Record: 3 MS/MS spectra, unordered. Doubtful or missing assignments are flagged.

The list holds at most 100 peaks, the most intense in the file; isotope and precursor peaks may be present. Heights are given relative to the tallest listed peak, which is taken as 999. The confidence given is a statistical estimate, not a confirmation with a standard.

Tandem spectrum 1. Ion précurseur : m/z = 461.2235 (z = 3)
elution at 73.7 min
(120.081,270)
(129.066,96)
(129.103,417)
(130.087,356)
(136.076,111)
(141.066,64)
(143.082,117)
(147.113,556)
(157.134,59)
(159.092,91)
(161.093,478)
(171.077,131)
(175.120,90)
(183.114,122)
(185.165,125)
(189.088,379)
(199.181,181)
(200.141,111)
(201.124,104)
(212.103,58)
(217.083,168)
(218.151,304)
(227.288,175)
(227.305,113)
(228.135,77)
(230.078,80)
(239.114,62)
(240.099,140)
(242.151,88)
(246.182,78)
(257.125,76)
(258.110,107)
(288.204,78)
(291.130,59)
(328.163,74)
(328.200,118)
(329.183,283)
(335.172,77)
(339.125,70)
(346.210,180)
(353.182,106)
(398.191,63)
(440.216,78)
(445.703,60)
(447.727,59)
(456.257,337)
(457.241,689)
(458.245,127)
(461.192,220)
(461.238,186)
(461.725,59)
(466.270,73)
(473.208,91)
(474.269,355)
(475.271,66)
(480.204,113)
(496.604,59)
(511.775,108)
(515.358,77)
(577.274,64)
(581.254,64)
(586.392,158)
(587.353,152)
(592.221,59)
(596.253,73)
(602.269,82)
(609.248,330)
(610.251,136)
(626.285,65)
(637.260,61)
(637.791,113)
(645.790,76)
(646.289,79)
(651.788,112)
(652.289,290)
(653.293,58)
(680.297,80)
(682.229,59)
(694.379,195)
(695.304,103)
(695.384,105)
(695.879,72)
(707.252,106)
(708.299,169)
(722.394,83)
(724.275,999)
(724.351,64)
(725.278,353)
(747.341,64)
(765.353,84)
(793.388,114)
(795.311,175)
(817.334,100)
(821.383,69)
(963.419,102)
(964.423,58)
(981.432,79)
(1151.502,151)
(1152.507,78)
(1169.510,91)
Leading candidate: LNDLEDALQQAK with an aluminium ion in place of three protons (+23.958 Da) (unlocalised) (90%)
Assignments: y1-H2O = 129.103, y1-NH3 = 130.087, y1 = 147.113, a2 = 200.141, y2-NH3 = 201.124, y2 = 218.151, b2 = 228.135, int(QQA) = 328.163, y3-H2O = 328.200, y3-NH3 = 329.183, a3 = 339.125, y3 = 346.210, y4-H2O = 456.257, y4-NH3 = 457.241, y4-NH3 iso1 = 458.245, y4 = 474.269, y4 iso1 = 475.271, b4 = 480.204, a5 = 581.254, y5 = 587.353, b5-NH3 = 592.221, b5 = 609.248, b5 iso1 = 610.251, b6-NH3 = 707.252, b6 = 724.275, b6 iso1 = 725.278, b7 = 795.311

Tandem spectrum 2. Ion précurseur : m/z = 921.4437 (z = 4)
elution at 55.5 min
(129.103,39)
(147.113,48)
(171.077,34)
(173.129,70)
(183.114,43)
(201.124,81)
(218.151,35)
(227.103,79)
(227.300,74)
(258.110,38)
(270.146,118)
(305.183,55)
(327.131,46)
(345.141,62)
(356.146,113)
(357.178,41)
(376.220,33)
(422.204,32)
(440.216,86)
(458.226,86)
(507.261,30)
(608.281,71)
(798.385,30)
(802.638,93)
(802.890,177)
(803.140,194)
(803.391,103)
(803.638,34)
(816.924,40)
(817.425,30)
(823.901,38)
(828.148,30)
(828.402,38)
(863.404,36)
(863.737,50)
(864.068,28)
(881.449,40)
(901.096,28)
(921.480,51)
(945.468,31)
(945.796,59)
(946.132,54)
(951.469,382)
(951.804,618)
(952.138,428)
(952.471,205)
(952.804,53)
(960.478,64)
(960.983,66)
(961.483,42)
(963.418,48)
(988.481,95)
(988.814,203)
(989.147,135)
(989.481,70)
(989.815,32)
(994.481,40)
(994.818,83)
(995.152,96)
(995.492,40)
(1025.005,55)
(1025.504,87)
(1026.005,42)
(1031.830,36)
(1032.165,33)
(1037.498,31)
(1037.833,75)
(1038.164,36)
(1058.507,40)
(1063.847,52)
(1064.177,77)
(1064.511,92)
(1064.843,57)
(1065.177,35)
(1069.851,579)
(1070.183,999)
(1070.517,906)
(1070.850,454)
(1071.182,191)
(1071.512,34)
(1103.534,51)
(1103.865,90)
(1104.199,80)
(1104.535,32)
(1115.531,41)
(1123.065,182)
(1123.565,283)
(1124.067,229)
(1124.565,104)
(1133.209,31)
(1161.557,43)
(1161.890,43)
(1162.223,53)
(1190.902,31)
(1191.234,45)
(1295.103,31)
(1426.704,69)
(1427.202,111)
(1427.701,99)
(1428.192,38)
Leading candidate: LSSSTPEEPDH[+15.9949]NKPVEGTETATRPATNAELMASAK (65%) / LSSSTPEEP[+15.9949]DHNKPVEGTETATRPATNAELMASAK (10%)
Assignments, assuming the first: y1-H2O = 129.103, y1 = 147.113, a2 = 173.129, b2-H2O = 183.114, b2 = 201.124, y2 = 218.151, int(PE) = 227.103, b3-H2O = 270.146, y3 = 305.183, int(PEE) = 356.146, b4-H2O = 357.178, y4 = 376.220, b5-H2O = 458.226, y5 = 507.261, int(PDH[+15.9949]NK) = 608.281, y16 2+ = 816.924, y16 2+ iso1 = 817.425, y17 2+ = 881.449, y27 3+ = 951.469, y27 3+ iso1 = 951.804, y27 3+ iso2 = 952.138, y27 3+ iso3 = 952.471, y19 2+ = 960.478, y19 2+ iso1 = 960.983, y19 2+ iso2 = 961.483, y28 3+ = 994.481, y28 3+ iso1 = 994.818, y28 3+ iso2 = 995.152, y28 3+ iso3 = 995.492, y20 2+ = 1025.005, y20 2+ iso1 = 1025.504, y20 2+ iso2 = 1026.005, y29 3+ = 1037.498, y29 3+ iso1 = 1037.833, y29 3+ iso2 = 1038.164, y30 3+ = 1069.851, y30 3+ iso1 = 1070.183, y30 3+ iso2 = 1070.517, y30 3+ iso3 = 1070.850, y31 3+ = 1103.534, y31 3+ iso1 = 1103.865, y31 3+ iso2 = 1104.199, y31 3+ iso3 = 1104.535, y22 2+ = 1123.065, y22 2+ iso1 = 1123.565, y22 2+ iso2 = 1124.067, y22 2+ iso3 = 1124.565, y33 3+ = 1161.557, y33 3+ iso1 = 1161.890, y33 3+ iso2 = 1162.223, y27 2+ = 1426.704, y27 2+ iso1 = 1427.202, y27 2+ iso2 = 1427.701, y27 2+ iso3 = 1428.192

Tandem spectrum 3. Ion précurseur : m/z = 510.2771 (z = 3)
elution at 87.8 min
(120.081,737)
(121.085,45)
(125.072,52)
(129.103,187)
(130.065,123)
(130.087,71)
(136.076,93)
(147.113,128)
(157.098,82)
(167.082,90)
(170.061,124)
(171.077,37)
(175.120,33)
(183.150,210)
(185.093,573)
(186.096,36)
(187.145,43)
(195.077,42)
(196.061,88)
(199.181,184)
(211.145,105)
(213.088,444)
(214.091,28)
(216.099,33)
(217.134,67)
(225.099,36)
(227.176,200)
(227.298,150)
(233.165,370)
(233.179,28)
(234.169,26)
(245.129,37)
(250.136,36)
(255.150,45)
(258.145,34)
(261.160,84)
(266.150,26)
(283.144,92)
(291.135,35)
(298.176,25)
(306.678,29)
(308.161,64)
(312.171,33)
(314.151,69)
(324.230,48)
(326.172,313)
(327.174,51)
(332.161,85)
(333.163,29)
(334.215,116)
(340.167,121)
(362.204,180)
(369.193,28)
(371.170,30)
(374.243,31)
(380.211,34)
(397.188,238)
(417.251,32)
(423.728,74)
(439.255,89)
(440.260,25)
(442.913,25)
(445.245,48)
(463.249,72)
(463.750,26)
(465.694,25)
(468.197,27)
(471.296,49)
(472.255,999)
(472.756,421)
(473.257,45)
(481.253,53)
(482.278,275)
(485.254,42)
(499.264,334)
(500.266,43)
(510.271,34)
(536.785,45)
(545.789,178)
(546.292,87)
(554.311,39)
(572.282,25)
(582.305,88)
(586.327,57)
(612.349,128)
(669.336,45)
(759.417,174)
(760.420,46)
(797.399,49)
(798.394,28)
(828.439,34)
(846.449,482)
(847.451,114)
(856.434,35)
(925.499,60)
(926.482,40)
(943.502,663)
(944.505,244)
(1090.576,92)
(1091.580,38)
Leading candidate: [+26.0157]-DALLFPSFIHSQK (80%)
Assignments: imm(F) = 120.081, imm(F) iso1 = 121.085, y1-H2O = 129.103, y1-NH3 = 130.087, y1 = 147.113, a2 = 185.093, a2 iso1 = 186.096, b2-H2O = 195.077, int(LL-CO) = 199.181, b2 = 213.088, b2 iso1 = 214.091, int(SQ) = 216.099, int(FP-CO) = 217.134, int(HS) = 225.099, int(LL) = 227.176, int(LF-CO) = 233.165, int(LF-CO) iso1 = 234.169, int(FP) = 245.129, y4 2+ = 250.136, y2-NH3 = 258.145, int(LF) = 261.160, a3 = 298.176, y5 2+ = 306.678, b3-H2O = 308.161, int(FPS-H2O) = 314.151, b3 = 326.172, b3 iso1 = 327.174, int(FPS) = 332.161, int(FPS) iso1 = 333.163, y3 = 362.204, int(LLF) = 374.243, y6 2+ = 380.211, y7 2+ = 423.728, b4 = 439.255, b4 iso1 = 440.260, int(LFPS) = 445.245, y8-H2O 2+ = 463.249, y8-H2O 2+ iso1 = 463.750, int(LLFP) = 471.296, y8 2+ = 472.255, y8 2+ iso1 = 472.756, y8 2+ iso2 = 473.257, y4-H2O = 481.253, int(SFIH) = 485.254, y4 = 499.264, y4 iso1 = 500.266, y9-H2O 2+ = 536.785, y9 2+ = 545.789, y9 2+ iso1 = 546.292, int(PSFIH) = 582.305, b5 = 586.327, y5 = 612.349, int(PSFIHS) = 669.336, y6 = 759.417, y6 iso1 = 760.420, y7-H2O = 828.439, y7 = 846.449, y7 iso1 = 847.451, y8-H2O = 925.499, y8-NH3 = 926.482, y8 = 943.502, y8 iso1 = 944.505, y9 = 1090.576, y9 iso1 = 1091.580

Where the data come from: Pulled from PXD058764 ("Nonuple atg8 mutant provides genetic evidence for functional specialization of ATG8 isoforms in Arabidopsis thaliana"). Source species: Arabidopsis thaliana. Experimental condition: strain: Col-0; material: seedlings, 7-day-old; extract: streptavidin pull-down of biotinylated proteins, on-bead trypsin digest. Protease for the digest: trypsin. Measured on Orbitrap Exploris 480 (HCD).